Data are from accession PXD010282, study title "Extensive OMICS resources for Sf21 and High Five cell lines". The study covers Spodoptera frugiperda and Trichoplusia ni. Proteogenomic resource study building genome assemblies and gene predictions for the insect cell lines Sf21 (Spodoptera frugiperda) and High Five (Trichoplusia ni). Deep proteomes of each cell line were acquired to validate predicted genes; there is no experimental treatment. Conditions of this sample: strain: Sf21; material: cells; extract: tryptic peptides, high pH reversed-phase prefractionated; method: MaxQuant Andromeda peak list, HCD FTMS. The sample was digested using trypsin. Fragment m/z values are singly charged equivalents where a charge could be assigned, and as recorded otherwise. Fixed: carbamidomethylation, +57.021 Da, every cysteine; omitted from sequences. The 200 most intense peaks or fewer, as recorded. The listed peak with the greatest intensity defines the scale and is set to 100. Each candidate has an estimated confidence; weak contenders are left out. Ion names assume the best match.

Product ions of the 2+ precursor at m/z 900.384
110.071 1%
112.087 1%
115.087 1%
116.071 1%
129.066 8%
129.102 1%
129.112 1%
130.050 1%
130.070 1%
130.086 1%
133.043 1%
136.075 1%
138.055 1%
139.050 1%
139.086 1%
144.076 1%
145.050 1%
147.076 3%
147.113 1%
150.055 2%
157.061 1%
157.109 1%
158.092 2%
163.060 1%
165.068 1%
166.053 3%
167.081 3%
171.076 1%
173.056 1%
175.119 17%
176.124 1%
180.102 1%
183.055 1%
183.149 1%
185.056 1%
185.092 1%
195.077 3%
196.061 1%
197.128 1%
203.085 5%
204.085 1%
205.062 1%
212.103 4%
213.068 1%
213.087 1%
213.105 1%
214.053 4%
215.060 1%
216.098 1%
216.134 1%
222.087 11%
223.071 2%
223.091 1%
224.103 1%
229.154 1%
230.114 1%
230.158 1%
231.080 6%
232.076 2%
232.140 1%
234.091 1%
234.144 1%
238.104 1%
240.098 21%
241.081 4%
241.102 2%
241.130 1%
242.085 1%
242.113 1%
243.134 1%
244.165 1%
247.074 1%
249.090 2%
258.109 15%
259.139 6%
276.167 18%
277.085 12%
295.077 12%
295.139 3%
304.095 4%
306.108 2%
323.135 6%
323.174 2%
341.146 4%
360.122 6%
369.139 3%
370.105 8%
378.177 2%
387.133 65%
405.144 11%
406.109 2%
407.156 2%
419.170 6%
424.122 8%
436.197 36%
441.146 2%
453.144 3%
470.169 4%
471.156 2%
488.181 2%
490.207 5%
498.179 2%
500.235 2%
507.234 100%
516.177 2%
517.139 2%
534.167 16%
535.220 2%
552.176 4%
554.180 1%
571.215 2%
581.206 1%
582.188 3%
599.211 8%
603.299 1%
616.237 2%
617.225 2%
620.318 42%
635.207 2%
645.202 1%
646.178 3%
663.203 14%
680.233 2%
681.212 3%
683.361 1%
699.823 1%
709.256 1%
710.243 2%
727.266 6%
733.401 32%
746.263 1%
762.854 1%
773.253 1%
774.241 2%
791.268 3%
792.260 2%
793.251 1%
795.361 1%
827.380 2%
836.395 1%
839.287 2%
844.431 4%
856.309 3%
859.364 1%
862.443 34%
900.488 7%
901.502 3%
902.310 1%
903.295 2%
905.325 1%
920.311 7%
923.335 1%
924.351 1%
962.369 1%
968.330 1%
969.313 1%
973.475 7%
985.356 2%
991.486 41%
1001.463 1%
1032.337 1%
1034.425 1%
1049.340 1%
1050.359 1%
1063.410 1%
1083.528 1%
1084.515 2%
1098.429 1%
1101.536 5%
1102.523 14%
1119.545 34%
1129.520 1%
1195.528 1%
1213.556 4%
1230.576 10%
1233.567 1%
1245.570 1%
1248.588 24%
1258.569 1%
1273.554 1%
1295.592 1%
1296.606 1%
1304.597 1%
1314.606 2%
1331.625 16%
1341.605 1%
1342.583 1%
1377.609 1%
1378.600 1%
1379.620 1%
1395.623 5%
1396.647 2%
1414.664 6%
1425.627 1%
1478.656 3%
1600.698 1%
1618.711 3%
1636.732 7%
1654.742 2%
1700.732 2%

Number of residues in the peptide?
14 amino acid residues.

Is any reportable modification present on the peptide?
Yes, report oxidation on M3 and oxidation on M4.

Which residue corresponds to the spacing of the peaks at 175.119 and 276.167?
The residue matching the gap of 101.048 is threonine (T), residue mass 101.048.

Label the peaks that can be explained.
y1 at 175.12, y2 at 276.17, y3 at 436.20, y4 at 507.23, y5 at 620.32, y6 at 733.40, y7 at 862.44, y8 at 991.49, y9 at 1119.55, y10 at 1248.59, y11 at 1395.62, b2 at 258.11, b3 at 405.14, b4 at 552.18, y1-18 at 157.11, y1-17 at 158.09, y2-17 at 259.14, y3-17 at 419.17, y4-17 at 490.21, y7-18 at 844.43, y8-18 at 973.48, y9-18 at 1101.54, y9-17 at 1102.52, y10-18 at 1230.58, y11-64 at 1331.63, y11-18 at 1377.61, y12-64 at 1478.66, b2-18 at 240.10, b2-17 at 241.08, b3-64 at 341.15, b3-18 at 387.13, b4-64 at 488.18, b4-18 at 534.17, b5-64 at 617.23, b6-18 at 791.27, b6-17 at 792.26, b7-18 at 920.31, a2 at 230.11, internal-AC at 232.08, internal-EL at 243.13, internal-M[Oxidation]E-28 at 249.09, internal-M[Oxidation]E at 277.09, internal-M[Oxidation]M[Oxidation] at 295.08, internal-M[Oxidation]M[Oxidation]E-18 at 406.11, internal-M[Oxidation]M[Oxidation]E at 424.12, internal-QEEL at 500.24, imm. R-17 at 112.09, imm. R at 129.11, imm. C(cam) at 133.04, y1 13C at 176.12, b2-18 13C at 241.10, b2-17 13C at 242.09

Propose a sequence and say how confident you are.
* EQM[Oxidation]M[Oxidation]EQEELIACTR [confident, 99%]

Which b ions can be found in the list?
b2, b3 and b4.

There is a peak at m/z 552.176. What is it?
The peak at m/z 552.176 comes from b4, that is, the first 4 residues (EQMM), charge 1+.